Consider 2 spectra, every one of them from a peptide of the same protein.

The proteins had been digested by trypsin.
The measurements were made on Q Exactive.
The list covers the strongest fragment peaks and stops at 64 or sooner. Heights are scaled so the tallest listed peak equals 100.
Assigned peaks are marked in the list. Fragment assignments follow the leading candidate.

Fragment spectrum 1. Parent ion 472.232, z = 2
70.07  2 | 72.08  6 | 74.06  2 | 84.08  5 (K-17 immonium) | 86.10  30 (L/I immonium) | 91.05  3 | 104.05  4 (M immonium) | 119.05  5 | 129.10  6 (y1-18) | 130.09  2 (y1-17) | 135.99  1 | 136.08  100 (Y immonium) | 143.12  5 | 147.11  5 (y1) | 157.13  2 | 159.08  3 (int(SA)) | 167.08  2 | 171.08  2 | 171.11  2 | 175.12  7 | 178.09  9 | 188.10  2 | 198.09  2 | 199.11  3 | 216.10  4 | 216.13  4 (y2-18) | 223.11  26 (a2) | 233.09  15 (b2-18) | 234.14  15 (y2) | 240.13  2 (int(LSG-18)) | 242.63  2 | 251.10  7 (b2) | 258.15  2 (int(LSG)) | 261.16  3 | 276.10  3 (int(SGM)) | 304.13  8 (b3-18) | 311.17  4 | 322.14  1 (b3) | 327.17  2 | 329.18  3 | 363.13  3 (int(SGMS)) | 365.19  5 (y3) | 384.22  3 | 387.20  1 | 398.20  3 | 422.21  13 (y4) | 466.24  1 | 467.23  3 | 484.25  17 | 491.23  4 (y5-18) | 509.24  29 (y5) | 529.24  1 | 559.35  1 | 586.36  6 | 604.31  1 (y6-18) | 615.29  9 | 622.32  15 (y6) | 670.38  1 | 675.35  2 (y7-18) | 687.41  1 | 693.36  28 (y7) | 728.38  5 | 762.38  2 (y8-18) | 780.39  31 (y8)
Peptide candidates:
1. YSALSGMSK - very strong, 99%
Looks chimeric with: NTLMPPDR/2 at m/z 472.24, with 175.12 = y1 | 216.10 = b2 | 329.18 = b3 | 387.20 = y3 | 484.25 = y4 | 615.29 = y5 | 728.38 = y6

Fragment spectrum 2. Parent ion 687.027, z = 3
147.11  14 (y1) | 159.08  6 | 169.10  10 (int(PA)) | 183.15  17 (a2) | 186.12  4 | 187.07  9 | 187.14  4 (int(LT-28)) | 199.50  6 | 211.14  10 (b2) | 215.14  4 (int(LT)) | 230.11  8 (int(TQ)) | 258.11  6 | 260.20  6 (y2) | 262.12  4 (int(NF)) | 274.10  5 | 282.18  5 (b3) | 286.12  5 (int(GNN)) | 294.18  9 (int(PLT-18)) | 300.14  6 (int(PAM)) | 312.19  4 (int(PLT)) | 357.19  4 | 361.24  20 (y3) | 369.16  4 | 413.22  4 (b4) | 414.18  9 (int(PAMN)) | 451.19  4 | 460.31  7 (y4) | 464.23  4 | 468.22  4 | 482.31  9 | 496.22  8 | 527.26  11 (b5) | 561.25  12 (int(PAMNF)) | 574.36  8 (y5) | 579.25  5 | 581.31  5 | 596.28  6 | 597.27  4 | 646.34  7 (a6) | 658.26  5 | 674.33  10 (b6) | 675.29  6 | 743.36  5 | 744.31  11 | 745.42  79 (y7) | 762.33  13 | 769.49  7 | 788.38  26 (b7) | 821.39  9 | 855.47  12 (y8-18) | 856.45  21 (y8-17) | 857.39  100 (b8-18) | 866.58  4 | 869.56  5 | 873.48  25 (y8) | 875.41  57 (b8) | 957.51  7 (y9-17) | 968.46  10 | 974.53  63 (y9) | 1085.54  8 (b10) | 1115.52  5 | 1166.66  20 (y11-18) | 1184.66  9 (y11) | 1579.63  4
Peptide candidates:
1. IPAMNFNSPLTQGNNVTIK - very strong, 99%
Looks chimeric with: DAAFFDETLTDK/2 at m/z 686.82, with 187.07 = b2 | 258.11 = b3 | 821.39 = y7 | 968.46 = y8 | 1115.52 = y9

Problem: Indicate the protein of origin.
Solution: Uncharacterized protein (FUT82_14265, A0A0B7GWS4, Treponema phagedenis).

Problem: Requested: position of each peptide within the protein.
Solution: IPAMNFNSPLTQGNNVTIK (62-80), YSALSGMSK (186-194).

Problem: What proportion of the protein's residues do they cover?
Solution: Of the 319 residues in the protein, the peptides cover 28, or 9%.